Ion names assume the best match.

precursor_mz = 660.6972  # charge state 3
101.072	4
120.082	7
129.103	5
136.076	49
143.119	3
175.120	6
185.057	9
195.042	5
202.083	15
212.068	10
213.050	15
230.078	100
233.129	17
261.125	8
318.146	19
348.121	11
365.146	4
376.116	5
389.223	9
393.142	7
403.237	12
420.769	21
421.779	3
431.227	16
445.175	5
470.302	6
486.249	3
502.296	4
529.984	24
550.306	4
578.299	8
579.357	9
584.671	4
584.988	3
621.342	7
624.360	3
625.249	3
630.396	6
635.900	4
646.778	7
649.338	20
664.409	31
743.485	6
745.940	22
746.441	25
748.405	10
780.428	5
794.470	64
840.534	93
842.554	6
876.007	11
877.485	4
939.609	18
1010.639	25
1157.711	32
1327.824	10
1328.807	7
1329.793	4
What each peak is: b2 = 230.078, y7 = 840.534, y14²⁺ = 794.470, imm Y = 136.076, y10 = 1157.711, y12²⁺ = 664.409, y9 = 1010.639, y13²⁺ isotope = 746.441, y14³⁺ = 529.984, y13²⁺ = 745.940, y7²⁺ = 420.769, PYGLFA internal = 649.338, PYG internal = 318.146, y8 = 939.609, YP-CO internal = 233.129, PYGL internal = 431.227, b2-NH3 = 213.050, a2 = 202.083, y15²⁺ = 876.007, b2-H2O = 212.068, y12 = 1327.824, GLFA internal = 389.223, y10²⁺ = 579.357, PYGLF internal = 578.299, YP internal = 261.125, b3 = 393.142, imm F = 120.082, y6 = 743.485, y8²⁺ = 470.302, y1 = 175.120, y5 = 630.396, b3-NH3 = 376.116, a3 = 365.146, y11²⁺ = 635.900, y4 = 502.296
Peptide call: DNYPYGLFAVPLKEVVR, probability 0.99
Mods: none
Intensity explained: 85%
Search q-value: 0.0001

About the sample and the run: The sample was taken from Desulfofundulus sp. TPOSR. Experimental condition: strain: TPOSR (DSM 110707); genome: GCF_011393055.1; material: cells; treatment: lactate (20 mM) as electron donor; time: mid-exponential phase. Protease used: trypsin. Fragmentation by HCD; spectra measured on Orbitrap Exploris 480.